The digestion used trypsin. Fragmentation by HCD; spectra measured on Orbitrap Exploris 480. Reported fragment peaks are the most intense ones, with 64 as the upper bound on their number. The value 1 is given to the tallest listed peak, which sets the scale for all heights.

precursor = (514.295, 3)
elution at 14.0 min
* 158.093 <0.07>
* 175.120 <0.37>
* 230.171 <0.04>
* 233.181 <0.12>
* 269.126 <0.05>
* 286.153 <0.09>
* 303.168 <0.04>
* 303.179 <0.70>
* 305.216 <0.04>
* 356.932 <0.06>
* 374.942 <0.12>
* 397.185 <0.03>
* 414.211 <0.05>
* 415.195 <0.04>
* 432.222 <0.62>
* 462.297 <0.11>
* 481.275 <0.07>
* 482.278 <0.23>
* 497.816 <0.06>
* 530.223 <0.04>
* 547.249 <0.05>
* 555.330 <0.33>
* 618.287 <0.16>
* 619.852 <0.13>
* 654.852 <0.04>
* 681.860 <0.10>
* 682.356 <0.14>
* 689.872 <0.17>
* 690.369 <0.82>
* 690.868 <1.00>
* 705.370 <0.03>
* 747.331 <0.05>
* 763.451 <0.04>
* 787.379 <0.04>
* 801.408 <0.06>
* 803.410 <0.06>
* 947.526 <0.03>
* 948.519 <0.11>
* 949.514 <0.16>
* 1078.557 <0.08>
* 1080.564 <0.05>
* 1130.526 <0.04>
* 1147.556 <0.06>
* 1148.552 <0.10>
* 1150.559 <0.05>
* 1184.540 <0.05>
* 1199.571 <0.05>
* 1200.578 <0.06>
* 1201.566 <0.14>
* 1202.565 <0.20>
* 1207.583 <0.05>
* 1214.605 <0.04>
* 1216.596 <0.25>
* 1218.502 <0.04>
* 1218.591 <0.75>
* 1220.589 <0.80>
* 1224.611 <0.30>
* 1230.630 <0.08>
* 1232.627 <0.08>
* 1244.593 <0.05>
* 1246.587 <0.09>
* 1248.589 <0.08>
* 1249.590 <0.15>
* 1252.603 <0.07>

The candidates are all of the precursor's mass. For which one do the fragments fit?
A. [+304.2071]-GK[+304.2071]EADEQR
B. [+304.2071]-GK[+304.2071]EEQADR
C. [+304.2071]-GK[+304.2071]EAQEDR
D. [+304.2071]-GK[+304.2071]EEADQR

A; [+304.2071]-GK[+304.2071]EADEQR.

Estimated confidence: 99%
Annotated peaks: 158.093 (y1-NH3) | 175.120 (y1) | 286.153 (y2-NH3) | 303.179 (y2) | 305.216 (intact tag) | 414.211 (y3-H2O) | 415.195 (y3-NH3) | 432.222 (y3) | 462.297 (b3^2) | 497.816 (b4^2) | 530.223 (y4-NH3) | 547.249 (y4) | 555.330 (b5^2) | 618.287 (y5) | 619.852 (b6^2) | 747.331 (y6)